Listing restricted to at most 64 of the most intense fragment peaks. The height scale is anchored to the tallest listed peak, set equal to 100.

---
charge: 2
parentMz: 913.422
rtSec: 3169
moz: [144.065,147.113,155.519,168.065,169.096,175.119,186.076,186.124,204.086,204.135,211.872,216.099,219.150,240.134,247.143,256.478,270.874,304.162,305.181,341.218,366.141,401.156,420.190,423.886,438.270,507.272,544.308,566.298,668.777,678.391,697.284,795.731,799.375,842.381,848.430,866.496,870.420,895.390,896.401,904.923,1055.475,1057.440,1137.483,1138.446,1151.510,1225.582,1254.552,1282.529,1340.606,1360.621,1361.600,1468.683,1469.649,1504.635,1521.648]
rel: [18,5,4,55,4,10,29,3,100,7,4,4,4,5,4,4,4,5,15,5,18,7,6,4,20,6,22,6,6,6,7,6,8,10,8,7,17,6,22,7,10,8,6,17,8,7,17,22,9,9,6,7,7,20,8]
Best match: AASQQDAVTEGAMPAATGK plus a sodium ion in place of a proton (+21.982 Da), site not determined (90%)
Protein: Myb-binding protein 1A (Mybbp1a, O35821)
Position in protein: 1198-1216
Taxon: Rattus norvegicus
Neutral mass: 1824.829 Da
Marked peaks: 147.113 [y1], 204.135 [y2], 305.181 [y3], 544.308 [y6], 1055.475 [y11], 1225.582 [y13], 1340.606 [y14], 1468.683 [y15], 842.381 [y17²⁺], 1282.529 [b13], 1521.648 [b16], 186.124 [y2-H2O], 1504.635 [b16-NH3], 240.134 [int PAA]

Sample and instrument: organism=Rattus norvegicus. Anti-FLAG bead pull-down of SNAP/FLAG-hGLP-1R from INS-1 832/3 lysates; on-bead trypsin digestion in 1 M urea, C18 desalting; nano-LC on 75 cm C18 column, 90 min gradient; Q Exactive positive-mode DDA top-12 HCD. Conditions of this sample: material: beta cell line (insulinoma cells); extract: anti-FLAG co-immunoprecipitate, on-bead tryptic digest. Cleavage enzyme: trypsin. Run on Q Exactive, fragmented with HCD.